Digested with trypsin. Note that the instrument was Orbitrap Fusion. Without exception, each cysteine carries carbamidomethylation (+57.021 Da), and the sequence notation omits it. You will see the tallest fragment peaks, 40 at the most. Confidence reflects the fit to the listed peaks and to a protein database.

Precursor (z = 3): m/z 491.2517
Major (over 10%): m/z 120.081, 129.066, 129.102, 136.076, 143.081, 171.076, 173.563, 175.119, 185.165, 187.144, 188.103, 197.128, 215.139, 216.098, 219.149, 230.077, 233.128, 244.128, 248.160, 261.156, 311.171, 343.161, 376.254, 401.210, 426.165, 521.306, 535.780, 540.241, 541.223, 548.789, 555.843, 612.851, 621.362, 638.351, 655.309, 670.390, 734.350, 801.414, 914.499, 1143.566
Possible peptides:
* NTLNDIYFDKTK: 99%
PTMs: none
Molecular formula: C66H102N16O22
Monoisotopic mass: 1470.7355 Da
Error: -1.5 ppm
Intensity explained: 69%
Observed mass: 1470.733 Da
Residues whose order the peaks leave open: N1-T2, N4-D5, F8-D9, T11-K12
Peaks accounted for:
- Imm-F, 120.081
- y(1)-H2O, 129.102
- Imm-Y, 136.076
- int TL-CO, 187.144
- a(2), 188.103
- int TL-H2O, 197.128
- int TL, 215.139
- b(2), 216.098
- int ND, 230.077
- int DK, 244.128
- y(2), 248.160
- b(3)-H2O, 311.171
- int LND, 343.161
- y(3), 376.254
- y(6)++, 401.210
- int YFD, 426.165
- b(5)-H2O, 540.241
- b(5)-NH3, 541.223
- y(5), 638.351
- y(6), 801.414
- y(7), 914.499
- y(9), 1143.566